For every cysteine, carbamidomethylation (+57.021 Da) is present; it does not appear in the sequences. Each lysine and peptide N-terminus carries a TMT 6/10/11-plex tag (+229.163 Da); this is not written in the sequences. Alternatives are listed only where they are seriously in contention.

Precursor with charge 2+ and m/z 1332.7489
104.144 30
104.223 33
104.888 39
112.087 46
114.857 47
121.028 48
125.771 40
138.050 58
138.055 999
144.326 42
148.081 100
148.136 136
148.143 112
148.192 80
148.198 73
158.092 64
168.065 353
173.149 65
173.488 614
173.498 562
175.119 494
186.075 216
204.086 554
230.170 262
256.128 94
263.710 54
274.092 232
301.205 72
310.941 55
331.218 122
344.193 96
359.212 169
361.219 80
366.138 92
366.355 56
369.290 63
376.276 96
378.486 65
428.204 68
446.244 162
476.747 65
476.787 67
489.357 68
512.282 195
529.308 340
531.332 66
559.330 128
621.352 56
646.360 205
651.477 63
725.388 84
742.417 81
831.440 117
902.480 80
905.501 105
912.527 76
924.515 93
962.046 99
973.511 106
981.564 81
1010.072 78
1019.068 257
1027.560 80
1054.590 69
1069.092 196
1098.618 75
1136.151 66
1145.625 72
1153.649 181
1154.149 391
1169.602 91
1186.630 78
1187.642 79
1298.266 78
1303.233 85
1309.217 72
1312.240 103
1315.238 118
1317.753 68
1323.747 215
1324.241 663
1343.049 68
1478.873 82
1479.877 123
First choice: ESLSGQAAGRPLVASVGLNVPASVR
Confidence: 99%
Runners-up: none close
Elemental formula: C112[13C]4H199N34[15N]O36 | Matched intensity: 46% | Bonds covered: 17 of 24 | Precursor neutral mass: 2663.483 Da | Stretches of unproven order: G9-R10, P11-A14, S15-V16, P21-A22, S23-V24
Annotated peaks:
- 175.119: y1
- 361.219: y3
- 529.308: y5
- 742.417: y7
- 912.527: y9
- 1098.618: y11
- 1478.873: y15
- 981.564: y20++
- 1010.072: y21++
- 1153.649: y24++
- 359.212: b1
- 446.244: b2
- 559.330: b3
- 646.360: b4
- 831.440: b6
- 902.480: b7
- 973.511: b8
- 1186.630: b10
- 905.501: b17++
- 962.046: b18++
- 1019.068: b19++
- 158.092: y1-NH3
- 344.193: y3-NH3
- 512.282: y5-NH3
- 725.388: y7-NH3
- 1169.602: b10-NH3
- 1187.642: b23-NH3++
- 331.218: a1
- 531.332: a3
- 1323.747: precursor-H2O++
- 1324.241: precursor-NH3++
- 256.128: internal PAS
- 112.087: Imm-R-NH3
- 230.170: intact tag
- 1154.149: y24++ isotope
- 1479.877: y15 isotope

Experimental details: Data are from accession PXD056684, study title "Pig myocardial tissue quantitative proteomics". Sample organism: Sus scrofa domesticus. Sample conditions: strain: Large White; material: myocardial tissue. The protease used was trypsin. How were the spectra acquired? On Orbitrap Fusion, using HCD.